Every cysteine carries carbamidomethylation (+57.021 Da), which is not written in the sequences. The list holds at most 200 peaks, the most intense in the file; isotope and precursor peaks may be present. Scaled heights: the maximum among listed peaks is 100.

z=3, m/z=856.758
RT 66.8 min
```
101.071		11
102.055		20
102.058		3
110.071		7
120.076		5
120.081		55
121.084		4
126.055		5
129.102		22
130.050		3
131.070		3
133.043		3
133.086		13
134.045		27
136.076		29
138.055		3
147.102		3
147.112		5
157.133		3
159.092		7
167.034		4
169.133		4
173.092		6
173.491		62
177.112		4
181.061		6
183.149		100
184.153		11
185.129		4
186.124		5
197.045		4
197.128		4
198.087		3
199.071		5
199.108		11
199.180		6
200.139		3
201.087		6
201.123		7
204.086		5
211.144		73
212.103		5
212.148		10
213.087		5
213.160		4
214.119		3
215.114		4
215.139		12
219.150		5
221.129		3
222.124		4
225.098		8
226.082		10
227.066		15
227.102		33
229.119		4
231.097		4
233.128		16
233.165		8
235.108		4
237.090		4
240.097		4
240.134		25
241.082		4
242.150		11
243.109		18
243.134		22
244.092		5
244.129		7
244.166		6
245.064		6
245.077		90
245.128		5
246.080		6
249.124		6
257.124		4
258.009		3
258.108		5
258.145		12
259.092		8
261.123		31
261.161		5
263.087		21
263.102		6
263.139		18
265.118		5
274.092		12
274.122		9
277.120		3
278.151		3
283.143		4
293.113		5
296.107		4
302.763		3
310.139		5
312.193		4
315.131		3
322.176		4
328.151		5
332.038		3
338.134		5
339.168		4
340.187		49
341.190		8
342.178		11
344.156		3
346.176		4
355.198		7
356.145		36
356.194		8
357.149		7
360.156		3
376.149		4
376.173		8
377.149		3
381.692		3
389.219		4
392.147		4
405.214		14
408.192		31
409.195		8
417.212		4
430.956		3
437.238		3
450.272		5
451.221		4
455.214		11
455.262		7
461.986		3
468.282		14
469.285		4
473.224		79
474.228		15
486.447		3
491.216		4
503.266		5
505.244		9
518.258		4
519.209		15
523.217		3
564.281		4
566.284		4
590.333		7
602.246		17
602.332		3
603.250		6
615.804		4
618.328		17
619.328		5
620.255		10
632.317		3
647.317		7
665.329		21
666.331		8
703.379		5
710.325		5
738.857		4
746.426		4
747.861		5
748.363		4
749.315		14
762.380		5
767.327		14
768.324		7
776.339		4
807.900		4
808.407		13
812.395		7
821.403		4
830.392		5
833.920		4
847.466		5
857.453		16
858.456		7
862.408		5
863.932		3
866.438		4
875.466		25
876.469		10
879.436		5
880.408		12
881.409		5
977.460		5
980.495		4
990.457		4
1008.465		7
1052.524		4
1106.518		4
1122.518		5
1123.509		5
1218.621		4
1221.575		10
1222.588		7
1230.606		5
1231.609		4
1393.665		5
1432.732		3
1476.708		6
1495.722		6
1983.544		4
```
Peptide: EKPYFPIPEEYTFIQNVPLED (99%)
Modifications: none
Formula: C122H174N24O37
Monoisotopic mass: 2567.2472 Da
Share of listed intensity explained: 42%
Bonds covered: 14 of 20
Cleavage: one end was not made by the enzyme
Residues whose order the peaks leave open: E1-K2, P8-E10, I14-V17
Interpreted peaks: 245.077 = y2-H2O, 473.224 = y4, 120.081 = immonium F, 340.187 = internal IPE, 356.145 = internal PEE, 408.192 = internal PYF, 136.076 = immonium Y, 134.045 = y1, 875.466 = b7, 240.134 = b2-H2O, 263.087 = y2, 665.329 = b5, 102.055 = a1, 618.328 = internal PYFPI, 519.209 = internal PEEY, 474.228 = y4 M+1, 767.327 = internal PEEYTF, 258.145 = b2, 455.214 = y4-H2O, 342.178 = internal QNV, 101.071 = immonium Q, 876.469 = b7 M+1, 620.255 = internal PEEYT, 505.244 = internal PYFP, 341.190 = internal IPE M+1, 666.331 = b5 M+1, 376.173 = y3, 356.194 = internal IQN, 409.195 = internal PYF M+1, 647.317 = b5-H2O, 355.198 = b3, 357.149 = internal PEE M+1, 455.262 = internal FPIP, 812.395 = b13-H2O²⁺, 768.324 = internal PEEYTF M+1, 246.080 = y2-H2O M+1, 1476.708 = b12-H2O, 619.328 = internal PYFPI M+1, 747.861 = b12²⁺, 762.380 = b6, 1393.665 = b11, 338.134 = internal PEE-H2O, 1230.606 = b10, 847.466 = a7, 518.258 = b4, 1231.609 = b10 M+1, 566.284 = internal PIPEE, 389.219 = internal KPY, 748.363 = b12²⁺ M+1, 821.403 = b13²⁺, 738.857 = b12-H2O²⁺, 615.804 = b10²⁺, 322.176 = internal IPE-H2O, 121.084 = immonium F M+1, 381.692 = b6²⁺, 437.238 = internal PIPE

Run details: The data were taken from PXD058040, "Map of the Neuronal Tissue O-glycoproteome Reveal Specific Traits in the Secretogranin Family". Sample: Homo sapiens. Sample details: strain: SH-SY5Y; material: conditioned culture medium (secretome); genotype: wild type; medium: serum-free RPMI. Protease used: trypsin. Spectra from Orbitrap Fusion, fragmentation method HCD.